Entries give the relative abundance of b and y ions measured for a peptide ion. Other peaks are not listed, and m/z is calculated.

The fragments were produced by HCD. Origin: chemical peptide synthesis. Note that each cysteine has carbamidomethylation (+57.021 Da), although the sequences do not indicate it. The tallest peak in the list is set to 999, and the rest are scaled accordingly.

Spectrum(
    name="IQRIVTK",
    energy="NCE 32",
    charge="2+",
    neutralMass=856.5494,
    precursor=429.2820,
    mz_values=np.array([147.113, 248.160, 372.740, 398.251, 511.335, 610.404, 616.414, 711.451, 744.473]),
    intensity_values=np.array([739, 739, 340, 529, 509, 969, 420, 490, 999]),
    label=["y(1)", "y(2)", "y(6)^2", "b(3)", "b(4)", "b(5)", "y(5)", "b(6)", "y(6)"]
)

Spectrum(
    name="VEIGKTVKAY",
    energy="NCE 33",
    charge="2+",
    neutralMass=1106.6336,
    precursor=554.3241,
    mz_values=np.array([182.081, 229.118, 253.118, 342.202, 355.216, 381.213, 383.727, 399.224, 428.269, 440.269, 463.787, 480.282, 504.790, 527.319, 581.329, 628.366, 709.424, 727.435, 766.446, 855.530, 879.530, 926.567, 1008.572]),
    intensity_values=np.array([290, 999, 230, 40, 40, 220, 80, 30, 20, 420, 120, 90, 180, 40, 160, 120, 140, 90, 529, 50, 480, 40, 100]),
    label=["y(1)", "b(2)", "y(2)", "b(3)", "y(6)^2", "y(3)", "y(7)^2", "b(4)", "b(8)^2", "y(8)^2", "b(9)^2", "y(4)", "y(9)^2", "b(5)", "y(5)", "b(6)", "y(6)", "b(7)", "y(7)", "b(8)", "y(8)", "b(9)", "y(9)"]
)

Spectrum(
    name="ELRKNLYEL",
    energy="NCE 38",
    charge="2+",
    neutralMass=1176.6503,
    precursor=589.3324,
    mz_values=np.array([132.102, 243.134, 261.145, 321.190, 377.732, 399.235, 459.264, 468.269, 523.785, 524.811, 527.330, 641.373, 754.457, 917.520, 935.531, 1046.563]),
    intensity_values=np.array([290, 999, 50, 80, 80, 180, 70, 20, 80, 30, 130, 500, 509, 380, 70, 160]),
    label=["y(1)", "b(2)", "y(2)", "b(5)^2", "b(6)^2", "b(3)", "b(7)^2", "y(7)^2", "b(8)^2", "y(8)^2", "b(4)", "b(5)", "b(6)", "b(7)", "y(7)", "b(8)"]
)

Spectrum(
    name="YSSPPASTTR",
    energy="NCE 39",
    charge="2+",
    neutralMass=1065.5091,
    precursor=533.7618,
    mz_values=np.array([175.119, 251.103, 276.167, 316.672, 365.198, 377.214, 464.246, 535.283, 632.336, 729.389, 816.421, 903.453]),
    intensity_values=np.array([70, 50, 20, 300, 430, 20, 120, 220, 999, 360, 200, 150]),
    label=["y(1)", "b(2)", "y(2)", "y(6)^2", "y(7)^2", "y(3)", "y(4)", "y(5)", "y(6)", "y(7)", "y(8)", "y(9)"]
)

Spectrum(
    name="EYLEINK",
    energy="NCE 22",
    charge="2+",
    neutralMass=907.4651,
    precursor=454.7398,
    mz_values=np.array([147.113, 261.156, 293.113, 308.687, 374.240, 390.219, 406.197, 503.282, 616.366, 779.430]),
    intensity_values=np.array([110, 450, 110, 370, 769, 40, 20, 999, 629, 30]),
    label=["y(1)", "y(2)", "b(2)", "y(5)^2", "y(3)", "y(6)^2", "b(3)", "y(4)", "y(5)", "y(6)"]
)

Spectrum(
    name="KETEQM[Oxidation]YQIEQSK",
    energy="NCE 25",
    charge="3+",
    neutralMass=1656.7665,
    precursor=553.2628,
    mz_values=np.array([147.113, 234.145, 258.145, 302.669, 308.650, 359.193, 362.203, 366.698, 382.168, 448.230, 463.700, 488.235, 491.246, 521.747, 527.729, 584.271, 585.777, 604.330, 616.294, 648.792, 650.298, 700.822, 732.389, 763.329, 765.343, 895.452, 926.392, 1042.487, 1054.451, 1167.535]),
    intensity_values=np.array([40, 110, 40, 70, 150, 60, 100, 40, 579, 100, 140, 120, 490, 110, 230, 80, 40, 999, 340, 20, 10, 20, 450, 480, 10, 280, 140, 20, 110, 10]),
    label=["y(1)", "y(2)", "b(2)", "y(5)^2", "b(5)^2", "b(3)", "y(3)", "y(6)^2", "b(6)^2", "y(7)^2", "b(7)^2", "b(4)", "y(4)", "y(8)^2", "b(8)^2", "b(9)^2", "y(9)^2", "y(5)", "b(5)", "b(10)^2", "y(10)^2", "y(11)^2", "y(6)", "b(6)", "y(12)^2", "y(7)", "b(7)", "y(8)", "b(8)", "b(9)"]
)

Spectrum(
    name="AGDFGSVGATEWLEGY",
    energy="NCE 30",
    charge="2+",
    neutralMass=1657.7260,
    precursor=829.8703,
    mz_values=np.array([182.081, 239.103, 244.093, 368.145, 391.161, 448.183, 481.229, 535.215, 634.283, 667.309, 691.305, 762.342, 863.389, 992.432, 1025.457, 1178.511, 1291.595, 1420.638]),
    intensity_values=np.array([999, 829, 160, 230, 40, 100, 130, 200, 170, 120, 70, 100, 50, 180, 40, 200, 100, 60]),
    label=["y(1)", "y(2)", "b(3)", "y(3)", "b(4)", "b(5)", "y(4)", "b(6)", "b(7)", "y(5)", "b(8)", "b(9)", "b(10)", "b(11)", "y(9)", "b(12)", "b(13)", "b(14)"]
)

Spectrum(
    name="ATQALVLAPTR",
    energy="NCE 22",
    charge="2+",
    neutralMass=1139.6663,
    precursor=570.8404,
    mz_values=np.array([173.092, 175.119, 301.151, 372.188, 373.219, 444.257, 484.798, 485.272, 535.322, 557.341, 584.340, 656.409, 697.424, 768.461, 769.493, 840.530, 968.589]),
    intensity_values=np.array([60, 10, 160, 430, 470, 889, 270, 460, 40, 999, 420, 979, 270, 150, 490, 380, 90]),
    label=["b(2)", "y(1)", "b(3)", "b(4)", "y(3)", "y(4)", "y(9)^2", "b(5)", "y(10)^2", "y(5)", "b(6)", "y(6)", "b(7)", "b(8)", "y(7)", "y(8)", "y(9)"]
)

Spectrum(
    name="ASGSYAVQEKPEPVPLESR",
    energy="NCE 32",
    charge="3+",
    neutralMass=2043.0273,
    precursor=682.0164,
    mz_values=np.array([159.076, 175.119, 216.098, 262.151, 301.169, 303.130, 391.194, 399.229, 466.193, 504.278, 512.277, 537.230, 576.325, 601.330, 636.299, 640.846, 700.399, 704.875, 754.409, 764.357, 789.928, 797.452, 871.460, 893.400, 914.976, 926.494, 935.465, 943.486, 987.002, 1023.547, 1151.642, 1247.590, 1280.684, 1408.743]),
    intensity_values=np.array([240, 40, 30, 180, 190, 90, 50, 30, 60, 50, 70, 50, 140, 799, 30, 60, 40, 150, 340, 20, 400, 440, 240, 20, 90, 60, 20, 320, 90, 999, 90, 20, 60, 30]),
    label=["b(2)", "y(1)", "b(3)", "y(2)", "y(5)^2", "b(4)", "y(3)", "y(7)^2", "b(5)", "y(4)", "y(9)^2", "b(6)", "y(10)^2", "y(5)", "b(7)", "y(11)^2", "y(6)", "y(12)^2", "y(13)^2", "b(8)", "y(14)^2", "y(7)", "y(15)^2", "b(9)", "y(16)^2", "y(8)", "b(18)^2", "y(17)^2", "y(18)^2", "y(9)", "y(10)", "b(12)", "y(11)", "y(12)"]
)

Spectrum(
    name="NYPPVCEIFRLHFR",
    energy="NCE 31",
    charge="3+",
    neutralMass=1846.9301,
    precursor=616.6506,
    mz_values=np.array([175.119, 278.114, 375.166, 494.796, 639.332, 688.866, 737.393, 785.919]),
    intensity_values=np.array([40, 60, 40, 10, 40, 50, 500, 999]),
    label=["y(1)", "b(2)", "b(3)", "y(7)^2", "y(9)^2", "y(10)^2", "y(11)^2", "y(12)^2"]
)

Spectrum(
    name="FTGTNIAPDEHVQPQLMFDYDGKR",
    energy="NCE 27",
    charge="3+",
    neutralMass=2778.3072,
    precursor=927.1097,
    mz_values=np.array([175.119, 249.123, 306.145, 360.235, 407.193, 516.234, 521.235, 592.273, 634.320, 638.326, 685.332, 705.357, 705.836, 749.361, 753.353, 754.362, 867.425, 874.934, 900.421, 931.946, 989.460, 1031.462, 1037.986, 1046.479, 1073.505, 1130.047, 1144.546, 1187.068, 1237.592, 1266.103, 1282.606, 1316.627, 1369.657, 1410.665, 1497.715, 1596.784]),
    intensity_values=np.array([81, 161, 16, 177, 48, 16, 97, 16, 177, 129, 226, 97, 32, 48, 64, 32, 48, 32, 97, 161, 48, 113, 806, 16, 999, 242, 64, 210, 48, 258, 32, 32, 306, 32, 113, 32]),
    label=["y(1)", "b(2)", "b(3)", "y(3)", "b(4)", "y(8)^2", "b(5)", "b(11)^2", "b(6)", "y(5)", "y(11)^2", "b(7)", "b(13)^2", "y(12)^2", "y(6)", "b(14)^2", "y(14)^2", "b(16)^2", "y(7)", "y(15)^2", "y(16)^2", "y(8)", "y(17)^2", "b(10)", "y(18)^2", "y(19)^2", "y(9)", "y(20)^2", "y(21)^2", "y(22)^2", "b(12)", "y(23)^2", "y(11)", "b(13)", "y(12)", "y(13)"]
)

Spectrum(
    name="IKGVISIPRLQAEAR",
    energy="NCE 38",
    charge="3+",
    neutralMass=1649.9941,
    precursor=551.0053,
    mz_values=np.array([175.119, 242.186, 246.156, 299.208, 398.276, 446.236, 470.770, 527.312, 570.828, 574.294, 627.370, 676.904, 687.378, 705.415, 769.462, 940.532]),
    intensity_values=np.array([140, 50, 320, 20, 20, 10, 70, 30, 170, 10, 260, 100, 30, 999, 90, 10]),
    label=["y(1)", "b(2)", "y(2)", "b(3)", "b(4)", "y(4)", "y(8)^2", "y(9)^2", "y(10)^2", "y(5)", "y(11)^2", "y(12)^2", "y(6)", "y(13)^2", "y(14)^2", "y(8)"]
)

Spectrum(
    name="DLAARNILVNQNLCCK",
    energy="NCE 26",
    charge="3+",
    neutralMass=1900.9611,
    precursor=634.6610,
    mz_values=np.array([147.113, 229.118, 300.155, 307.143, 321.172, 377.714, 411.683, 434.256, 467.174, 468.705, 483.790, 518.239, 540.812, 574.781, 580.258, 604.841, 641.337, 661.862, 694.301, 718.404, 754.421, 801.914, 822.360, 837.432, 867.505, 936.403, 966.573, 1035.471, 1080.616, 1148.555]),
    intensity_values=np.array([70, 230, 70, 140, 40, 310, 50, 260, 300, 190, 80, 70, 40, 20, 210, 110, 230, 40, 460, 80, 789, 150, 270, 679, 999, 879, 539, 390, 80, 40]),
    label=["y(1)", "b(2)", "b(3)", "y(2)", "b(6)^2", "b(7)^2", "y(6)^2", "b(8)^2", "y(3)", "y(7)^2", "b(9)^2", "y(8)^2", "b(10)^2", "y(9)^2", "y(4)", "b(11)^2", "b(6)", "b(12)^2", "y(5)", "b(13)^2", "b(7)", "y(13)^2", "y(6)", "y(14)^2", "b(8)", "y(7)", "b(9)", "y(8)", "b(10)", "y(9)"]
)

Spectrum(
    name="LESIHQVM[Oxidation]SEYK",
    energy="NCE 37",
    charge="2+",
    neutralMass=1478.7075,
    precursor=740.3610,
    mz_values=np.array([147.113, 243.134, 310.176, 330.166, 404.222, 439.219, 477.739, 519.240, 526.251, 580.309, 619.298, 673.286, 708.367, 772.355, 807.436, 900.413, 954.471, 1037.472, 1170.546]),
    intensity_values=np.array([799, 999, 999, 699, 40, 120, 40, 380, 280, 350, 90, 200, 959, 270, 240, 240, 90, 250, 70]),
    label=["y(1)", "b(2)", "y(2)", "b(3)", "b(7)^2", "y(3)", "b(8)^2", "y(8)^2", "y(4)", "b(5)", "y(10)^2", "y(5)", "b(6)", "y(6)", "b(7)", "y(7)", "b(8)", "y(8)", "b(10)"]
)